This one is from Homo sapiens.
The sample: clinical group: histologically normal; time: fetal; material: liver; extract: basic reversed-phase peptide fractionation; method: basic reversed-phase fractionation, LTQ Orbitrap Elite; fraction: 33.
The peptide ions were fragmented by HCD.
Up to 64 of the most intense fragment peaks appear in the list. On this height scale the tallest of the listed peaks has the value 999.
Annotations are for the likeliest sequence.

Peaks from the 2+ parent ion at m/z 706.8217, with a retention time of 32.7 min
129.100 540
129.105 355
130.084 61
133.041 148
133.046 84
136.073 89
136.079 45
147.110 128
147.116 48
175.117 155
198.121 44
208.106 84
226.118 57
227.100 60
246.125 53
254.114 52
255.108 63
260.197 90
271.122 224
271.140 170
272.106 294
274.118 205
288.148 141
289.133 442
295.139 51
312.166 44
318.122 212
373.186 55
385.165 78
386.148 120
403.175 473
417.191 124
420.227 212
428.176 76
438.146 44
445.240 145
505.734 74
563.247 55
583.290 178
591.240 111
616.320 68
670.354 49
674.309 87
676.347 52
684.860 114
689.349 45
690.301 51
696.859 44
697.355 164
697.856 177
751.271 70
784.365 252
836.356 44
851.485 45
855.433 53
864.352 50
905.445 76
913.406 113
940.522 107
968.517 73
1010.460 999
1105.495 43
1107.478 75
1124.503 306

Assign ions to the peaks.
- y1-NH3, 130.084
- a1, 133.041
- imm Y, 136.073
- y1, 147.110
- int. PE, 227.100
- y2, 260.197
- b2-H2O, 271.122
- b2-NH3, 272.106
- b2, 289.133
- b3-H2O, 385.165
- b3-NH3, 386.148
- b3, 403.175
- y3, 420.227
- int. NPES, 428.176
- int. NYC(cam), 438.146
- y8++, 505.734
- y4, 583.290
- int. PESNY, 591.240
- int. PESNYC(cam), 751.271
- y6, 784.365
- y7, 913.406
- y8, 1010.460
- y9-NH3, 1107.478
- y9, 1124.503

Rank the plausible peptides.
C(cam)KNPESNYC(cam)LK
ID confidence: 0.99
Other possibilities: n/a

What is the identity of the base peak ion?
The identity of the m/z 1010.460 peak is y8: the last 8 residues (PESNYCLK), charge 1+.

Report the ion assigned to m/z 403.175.
m/z 403.175 represents b3, namely the first 3 residues (CKN), charge 1+.